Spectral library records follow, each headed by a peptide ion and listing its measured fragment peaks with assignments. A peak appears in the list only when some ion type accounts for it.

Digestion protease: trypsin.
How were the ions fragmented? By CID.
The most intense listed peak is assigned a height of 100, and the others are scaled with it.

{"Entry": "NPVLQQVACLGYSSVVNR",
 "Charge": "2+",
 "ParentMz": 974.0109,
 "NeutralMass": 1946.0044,
 "mass": [70.066, 72.080, 86.098, 175.121, 212.104, 283.176, 289.162, 293.162, 294.150, 310.213, 311.172, 356.193, 388.230, 407.227, 424.254, 438.271, 487.296, 535.291, 552.314, 566.332, 574.331, 661.364, 663.341, 680.378, 751.443, 762.409, 779.442, 818.931, 824.423, 850.483, 881.447, 916.986, 953.479, 954.491, 965.002, 965.498, 994.521, 1049.539, 1066.569, 1097.535, 1123.591, 1168.583, 1267.650, 1377.672, 1395.707, 1506.718, 1523.756, 1636.847, 1637.845],
 "y": [11, 22, 9, 15, 15, 7, 27, 16, 21, 5, 100, 7, 33, 17, 51, 7, 6, 7, 41, 10, 9, 18, 13, 16, 9, 10, 39, 5, 19, 23, 33, 18, 8, 8, 18, 28, 11, 8, 21, 28, 10, 43, 25, 5, 19, 5, 30, 15, 19],
 "ann": ["imm(P)", "imm(V)", "imm(L/I)", "y1", "b2", "a3", "y2", "b3-18", "b3-17", "PVL internal", "b3", "QQV internal", "y3", "b4-17", "b4", "PVLQ internal", "y4", "b5-17", "b5", "PVLQQ internal", "y5", "y6", "b6-17", "b6", "a7", "b7-17", "b7", "y15^2", "y7", "b8", "y8", "y17^2", "b9", "b9 iso1", "precursor-18^2", "precursor-17^2", "y9", "b10-17", "b10", "y10", "b11", "y11", "y12", "y13-18", "y13", "y14-17", "y14", "y15", "y15 iso1"]}
Match confidence: almost certain, 99%

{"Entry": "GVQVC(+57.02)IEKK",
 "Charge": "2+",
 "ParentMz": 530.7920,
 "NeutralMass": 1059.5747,
 "mass": [72.079, 84.080, 86.096, 101.070, 129.101, 147.113, 157.097, 285.155, 404.252, 443.742, 452.745, 457.735, 657.334, 677.371, 776.438, 887.464, 904.493],
 "y": [14, 12, 21, 50, 100, 30, 57, 47, 31, 13, 27, 13, 23, 6, 50, 15, 22],
 "ann": ["imm(V)", "imm(K-17)", "imm(L/I)", "imm(Q)", "a2", "y1", "b2", "b3", "y3", "y7-18^2", "y7^2", "b8^2", "b6", "y5", "y6", "y7-17", "y7"]}
Match confidence: highly likely, 95%

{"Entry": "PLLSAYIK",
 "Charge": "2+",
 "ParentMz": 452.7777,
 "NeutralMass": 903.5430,
 "mass": [70.065, 86.095, 136.075, 147.112, 183.148, 211.145, 260.194, 324.227, 464.289, 581.337, 645.362, 694.422, 807.494],
 "y": [100, 50, 18, 7, 99, 40, 6, 26, 39, 17, 7, 35, 28],
 "ann": ["imm(P)", "imm(L/I)", "imm(Y)", "y1", "a2", "b2", "y2", "b3", "b5-18", "y5", "b6", "y6", "y7"]}
Match confidence: highly likely, 90%